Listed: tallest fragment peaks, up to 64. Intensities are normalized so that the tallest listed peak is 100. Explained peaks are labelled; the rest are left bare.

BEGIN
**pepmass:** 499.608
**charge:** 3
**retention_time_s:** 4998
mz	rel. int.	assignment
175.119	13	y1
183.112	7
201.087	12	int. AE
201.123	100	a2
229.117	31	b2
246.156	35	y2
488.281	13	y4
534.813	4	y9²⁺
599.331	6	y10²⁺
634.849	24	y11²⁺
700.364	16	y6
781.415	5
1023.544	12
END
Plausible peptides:
  DLAELVRPDLEAR - 99%
PTMs: none
Chemical formula: C64H109N19O22
Theoretical neutral mass: 1495.7995 Da
Matched intensity: 91%
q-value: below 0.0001
Neutral mass: 1495.802 Da

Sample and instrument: Sample source (organism): Microbacterium sp. Sample details: strain: Viu2A. Protease used: trypsin. The peptides were measured on Q Exactive HF.